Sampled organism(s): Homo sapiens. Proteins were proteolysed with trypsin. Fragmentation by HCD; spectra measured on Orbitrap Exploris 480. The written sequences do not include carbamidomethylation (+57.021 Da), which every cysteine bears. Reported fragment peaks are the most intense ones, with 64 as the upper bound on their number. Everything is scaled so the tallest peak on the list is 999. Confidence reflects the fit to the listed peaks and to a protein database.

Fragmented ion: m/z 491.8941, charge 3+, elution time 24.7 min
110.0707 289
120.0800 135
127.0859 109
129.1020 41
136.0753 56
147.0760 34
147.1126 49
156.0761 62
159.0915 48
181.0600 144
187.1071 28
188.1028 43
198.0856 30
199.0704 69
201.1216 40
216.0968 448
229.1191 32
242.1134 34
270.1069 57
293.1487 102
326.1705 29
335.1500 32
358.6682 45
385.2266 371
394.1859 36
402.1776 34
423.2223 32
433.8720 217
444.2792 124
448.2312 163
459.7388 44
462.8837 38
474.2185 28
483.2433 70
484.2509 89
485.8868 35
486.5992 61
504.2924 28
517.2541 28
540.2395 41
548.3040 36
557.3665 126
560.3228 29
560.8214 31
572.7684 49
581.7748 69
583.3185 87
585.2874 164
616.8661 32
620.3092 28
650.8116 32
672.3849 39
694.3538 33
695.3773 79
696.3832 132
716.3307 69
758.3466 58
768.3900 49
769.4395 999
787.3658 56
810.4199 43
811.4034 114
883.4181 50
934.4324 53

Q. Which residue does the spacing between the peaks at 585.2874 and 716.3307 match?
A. The spacing of 131.0433 matches methionine (M), whose residue mass is 131.0405.

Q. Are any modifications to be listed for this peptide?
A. No reportable modification.

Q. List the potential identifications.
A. {"SSHEVFAMHLCR": 0.99}

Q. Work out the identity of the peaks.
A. 335.1500 [y2+], 448.2312 [y3+], 585.2874 [y4+], 293.1487 [y4++], 716.3307 [y5+], 358.6682 [y5++], 787.3658 [y6+], 394.1859 [y6++], 934.4324 [y7+], 517.2541 [y8++], 581.7748 [y9++], 433.8720 [y10+++], 462.8837 [y11+++], 540.2395 [b5+], 758.3466 [b7+], 572.7684 [y9-H2O++], 147.0760 [a2+], 485.8868 [p-H2O+++], 110.0707 [immonium H], 120.0800 [immonium F]
Probable second peptide in the scan: SQPDLPISK (2+), giving 147.1126 [y1+], 216.0968 [b2+], 444.2792 [y4+], 557.3665 [y5+], 672.3849 [y6+], 769.4395 [y7+]